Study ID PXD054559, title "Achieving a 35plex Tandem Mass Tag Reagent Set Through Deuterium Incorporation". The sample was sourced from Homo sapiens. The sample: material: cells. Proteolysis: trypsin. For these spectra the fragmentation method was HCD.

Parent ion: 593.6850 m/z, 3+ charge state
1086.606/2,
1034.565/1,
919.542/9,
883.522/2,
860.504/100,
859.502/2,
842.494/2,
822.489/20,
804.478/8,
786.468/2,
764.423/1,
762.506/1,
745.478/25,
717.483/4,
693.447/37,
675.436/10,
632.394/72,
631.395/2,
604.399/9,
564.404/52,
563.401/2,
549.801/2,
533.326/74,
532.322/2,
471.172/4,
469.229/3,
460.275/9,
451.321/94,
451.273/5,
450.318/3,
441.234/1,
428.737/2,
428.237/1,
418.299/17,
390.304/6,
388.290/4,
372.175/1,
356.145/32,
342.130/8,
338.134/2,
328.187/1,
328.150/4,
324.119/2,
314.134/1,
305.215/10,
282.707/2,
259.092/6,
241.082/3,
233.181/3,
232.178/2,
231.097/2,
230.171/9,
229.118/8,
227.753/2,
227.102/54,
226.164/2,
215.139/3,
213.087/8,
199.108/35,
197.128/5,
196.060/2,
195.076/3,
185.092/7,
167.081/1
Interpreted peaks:
451.32  y(1) +K(tmtpro)
226.16  y(1)^2
564.40  y(2) +L
282.71  y(2)^2
693.45  y(3) +E
822.49  y(4) +E
919.54  y(5) +P
460.28  y(5)^2
1034.57  y(6) +D
418.30  b(1) +(tmtpro)-I
533.33  b(2) +D
632.39  b(3) +V
745.48  b(4) +L
860.50  b(5) +D
1086.61  b(7) +PE
675.44  y(3)-18
804.48  y(4)-18
451.27  y(5)-18^2
842.49  b(5)-18
390.30  a(1)
604.40  a(3)
717.48  a(4)
185.09  internal-DP-28
199.11  internal-PE-28
213.09  internal-DP
227.10  internal-PE
229.12  internal-LD
231.10  internal-EE-28
241.08  internal-EE-18
259.09  internal-EE
324.12  internal-DPE-18
328.19  internal-DVL
338.13  internal-PEE-18
342.13  internal-DPE
356.15  internal-PEE
372.18  internal-EEL
469.23  internal-PEEL
471.17  internal-DPEE
305.22  intact tag
Candidate peptides:
* (tmtpro)-IDVLDPEELK(tmtpro), confident
Modifications: a TMTpro tag on the N-terminus and a TMTpro tag on K10
Chemical formula: C68[13C]14H137N13[15N]4O25
Calculated monoisotopic mass: 1778.0323 Da
Matched intensity: 92%
Cleavages seen: 9 of 9
Organism: Homo sapiens
Order not shown by the fragments: none